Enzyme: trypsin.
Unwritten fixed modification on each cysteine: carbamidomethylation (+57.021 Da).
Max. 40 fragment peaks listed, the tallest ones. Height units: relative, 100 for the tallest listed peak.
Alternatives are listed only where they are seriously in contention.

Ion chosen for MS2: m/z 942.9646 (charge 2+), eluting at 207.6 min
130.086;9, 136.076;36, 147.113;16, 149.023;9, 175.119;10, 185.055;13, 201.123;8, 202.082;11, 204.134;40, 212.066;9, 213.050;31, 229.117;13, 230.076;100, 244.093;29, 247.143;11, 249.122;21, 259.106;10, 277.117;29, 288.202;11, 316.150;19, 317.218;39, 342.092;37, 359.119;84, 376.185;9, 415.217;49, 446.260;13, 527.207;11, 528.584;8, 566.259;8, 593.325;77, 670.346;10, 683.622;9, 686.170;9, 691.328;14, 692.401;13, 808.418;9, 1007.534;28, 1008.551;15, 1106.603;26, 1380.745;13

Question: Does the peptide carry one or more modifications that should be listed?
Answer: No.

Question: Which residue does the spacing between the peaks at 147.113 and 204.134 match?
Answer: A gap of 57.021 fits glycine (G), residue mass 57.021.

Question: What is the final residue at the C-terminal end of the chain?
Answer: The residue is lysine (K).

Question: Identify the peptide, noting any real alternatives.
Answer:
* DNEFSSVVSDLVFELGK, 99%

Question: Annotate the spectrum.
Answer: 147.113 (y1), 204.134 (y2), 317.218 (y3), 446.260 (y4), 593.325 (y5), 692.401 (y6), 1007.534 (y9), 1106.603 (y10), 230.076 (b2), 359.119 (b3), 130.086 (y1-NH3), 212.066 (b2-H2O), 213.050 (b2-NH3), 342.092 (b3-NH3), 202.082 (a2), 201.123 (int DL-CO), 229.117 (int DL), 244.093 (int NE), 247.143 (int VF), 249.122 (int EF-CO), 259.106 (int EF-H2O), 277.117 (int EF), 316.150 (int SDL), 376.185 (int VFE), 415.217 (int VSDL)

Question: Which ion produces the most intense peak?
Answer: What appears at m/z 230.076 is b2, namely the first 2 residues (DN), charge 1+.

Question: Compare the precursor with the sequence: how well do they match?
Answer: Since the calculated m/z is 942.9649, the error works out to -0.3 ppm.

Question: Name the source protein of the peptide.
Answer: Protein FAM98B (A0A5K4FBT7), residues 29 to 45 (not unique: other genes encoding it, 3).